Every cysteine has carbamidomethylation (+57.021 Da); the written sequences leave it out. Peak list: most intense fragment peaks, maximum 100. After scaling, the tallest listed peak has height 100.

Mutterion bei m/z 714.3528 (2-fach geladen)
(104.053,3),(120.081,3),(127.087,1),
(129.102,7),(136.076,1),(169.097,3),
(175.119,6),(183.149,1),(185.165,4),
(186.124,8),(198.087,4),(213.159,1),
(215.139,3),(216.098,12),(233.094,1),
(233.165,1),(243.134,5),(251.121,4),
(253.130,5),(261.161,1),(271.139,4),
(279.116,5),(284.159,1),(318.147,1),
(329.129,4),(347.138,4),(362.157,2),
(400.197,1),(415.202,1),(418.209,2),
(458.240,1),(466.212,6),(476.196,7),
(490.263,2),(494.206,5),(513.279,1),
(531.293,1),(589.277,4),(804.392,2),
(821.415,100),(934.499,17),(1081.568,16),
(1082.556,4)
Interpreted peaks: 175.119: y1 +R; 490.263: y4 +SVE; 821.415: y7 +PSF; 934.499: y8 +I; 1081.568: y9 +F; 216.098: b3 +GGT; 347.138: b4 +M; 494.206: b5 +F; 804.392: y7-NH3; 198.087: b3-H2O; 329.129: b4-H2O; 476.196: b5-H2O; 589.277: b6-H2O; 466.212: a5; 233.094: internal TM; 233.165: internal FI-CO; 251.121: internal MF-CO; 261.161: internal FI; 279.116: internal MF; 104.053: imm M; 120.081: imm F
Potential peptides: {"GGTMFIPSFSVER": "high"}
Elemental formula: C64H98N16O19S
Calculated monoisotopic mass: 1426.6915 Da
Share of listed intensity explained: 78%
Cleavages seen: 6 of 12
Source protein: Putative beta-lactamase domain protein (NVIE_022450, A0A060HSR7)
Protein positions: 215-227

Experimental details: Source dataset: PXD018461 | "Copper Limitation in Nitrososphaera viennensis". Biological source: Nitrososphaera viennensis EN76. Sample details: strain: EN76; material: cells; treatment: copper limitation (TETA chelator); time: 13 days; extract: TRIzol protein extract. The protein sample was treated with trypsin for digestion. Which instrument? Q Exactive Plus. Fragment peaks have been charge-reduced to 1+ wherever their charge could be determined.